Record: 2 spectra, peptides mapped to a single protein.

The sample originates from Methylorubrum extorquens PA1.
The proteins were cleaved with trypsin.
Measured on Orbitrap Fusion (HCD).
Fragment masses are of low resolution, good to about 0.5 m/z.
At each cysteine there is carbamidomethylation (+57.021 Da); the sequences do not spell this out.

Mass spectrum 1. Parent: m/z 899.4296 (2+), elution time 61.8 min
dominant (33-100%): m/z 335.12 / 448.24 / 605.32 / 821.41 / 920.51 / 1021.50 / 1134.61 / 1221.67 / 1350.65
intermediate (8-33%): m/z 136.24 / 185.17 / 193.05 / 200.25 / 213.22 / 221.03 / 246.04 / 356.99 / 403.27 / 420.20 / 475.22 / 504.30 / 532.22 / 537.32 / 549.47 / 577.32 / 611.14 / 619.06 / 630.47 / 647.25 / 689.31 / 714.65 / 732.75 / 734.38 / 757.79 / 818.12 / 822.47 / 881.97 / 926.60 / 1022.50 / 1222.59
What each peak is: [(136.24, "immonium Y"), (193.05, "a(2)"), (221.03, "b(2)"), (335.12, "b(3)"), (420.20, "a(4)"), (448.24, "b(4)"), (504.30, "y(4)"), (577.32, "b(5)"), (605.32, "y(5)"), (647.25, "b(6)-NH3"), (734.38, "y(6)"), (821.41, "y(7)"), (822.47, "y(7) isotope"), (920.51, "y(8)"), (1021.50, "y(9)"), (1022.50, "y(9) isotope"), (1134.61, "y(10)"), (1221.67, "y(11)"), (1222.59, "y(11) isotope"), (1350.65, "y(12)")]
Leading candidate: GYNIESLTVSETEEAR (high)

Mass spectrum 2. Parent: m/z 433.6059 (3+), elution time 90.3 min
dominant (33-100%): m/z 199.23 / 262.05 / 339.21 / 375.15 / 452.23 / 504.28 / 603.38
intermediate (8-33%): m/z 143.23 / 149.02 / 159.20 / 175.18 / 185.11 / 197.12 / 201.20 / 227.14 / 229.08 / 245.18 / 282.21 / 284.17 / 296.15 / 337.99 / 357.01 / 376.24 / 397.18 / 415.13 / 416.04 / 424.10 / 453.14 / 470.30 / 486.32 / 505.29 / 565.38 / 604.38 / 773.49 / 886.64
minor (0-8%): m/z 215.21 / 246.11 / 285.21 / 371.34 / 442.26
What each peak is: [(175.18, "y(1)"), (199.23, "a(2)"), (227.14, "b(2)"), (245.18, "y(2)-NH3"), (262.05, "y(2)"), (296.15, "b(3)-H2O"), (375.15, "y(3)"), (376.24, "y(3) isotope"), (486.32, "y(4)-H2O"), (504.28, "y(4)"), (505.29, "y(4) isotope"), (565.38, "b(6)-H2O"), (603.38, "y(5)"), (604.38, "y(5) isotope"), (773.49, "y(7)"), (886.64, "y(8)")]
Leading candidate: LLSVIGLVEISR (high)

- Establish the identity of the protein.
  Acetolactate synthase small subunit (ilvN, A0A1S1P219).

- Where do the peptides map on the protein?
  GYNIESLTVSETEEAR (44-59), LLSVIGLVEISR (156-167).

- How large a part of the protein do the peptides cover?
  28 of 180 residues, which is 16%.